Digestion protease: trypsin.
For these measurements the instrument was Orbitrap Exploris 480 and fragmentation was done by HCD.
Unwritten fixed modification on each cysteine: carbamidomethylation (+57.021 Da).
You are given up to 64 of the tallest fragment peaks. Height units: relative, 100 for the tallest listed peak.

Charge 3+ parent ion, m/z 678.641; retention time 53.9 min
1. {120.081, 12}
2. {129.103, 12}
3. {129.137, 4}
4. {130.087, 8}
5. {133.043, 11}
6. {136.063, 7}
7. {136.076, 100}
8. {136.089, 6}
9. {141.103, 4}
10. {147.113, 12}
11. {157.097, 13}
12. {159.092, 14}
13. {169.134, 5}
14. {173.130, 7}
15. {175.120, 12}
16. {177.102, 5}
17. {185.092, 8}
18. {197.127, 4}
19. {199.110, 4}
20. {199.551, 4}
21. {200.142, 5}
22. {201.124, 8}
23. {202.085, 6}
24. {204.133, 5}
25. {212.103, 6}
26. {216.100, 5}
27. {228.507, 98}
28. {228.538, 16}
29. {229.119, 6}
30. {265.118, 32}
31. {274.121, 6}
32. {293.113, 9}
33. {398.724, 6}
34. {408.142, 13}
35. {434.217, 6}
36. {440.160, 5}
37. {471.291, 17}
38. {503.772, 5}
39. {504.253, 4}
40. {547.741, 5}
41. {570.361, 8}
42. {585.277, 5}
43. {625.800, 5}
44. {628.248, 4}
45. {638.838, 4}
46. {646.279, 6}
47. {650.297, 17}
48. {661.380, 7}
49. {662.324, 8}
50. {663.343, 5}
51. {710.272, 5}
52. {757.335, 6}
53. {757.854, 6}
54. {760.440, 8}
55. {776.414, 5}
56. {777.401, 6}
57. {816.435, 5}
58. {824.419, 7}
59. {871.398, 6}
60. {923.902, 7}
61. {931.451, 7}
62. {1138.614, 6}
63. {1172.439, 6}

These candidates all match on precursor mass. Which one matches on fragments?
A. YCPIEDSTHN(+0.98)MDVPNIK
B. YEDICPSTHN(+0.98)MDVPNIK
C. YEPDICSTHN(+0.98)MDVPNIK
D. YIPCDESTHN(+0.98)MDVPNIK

B, namely YEDICPSTHN(+0.98)MDVPNIK. Counting the matched b and y ions gives 6 for A, 10 for B, 8 for C and 6 for D.

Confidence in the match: 0.95
Interpreted peaks: 147.11 y1 | 471.29 y4 | 570.36 y5 | 816.44 y7 | 931.45 y8 | 585.28 y10^2 | 757.34 y13^2 | 871.40 y15^2 | 293.11 b2 | 408.14 b3 | 129.10 y1-18 | 130.09 y1-17 | 265.12 a2 | 133.04 imm(C(cam)) | 136.08 imm(Y)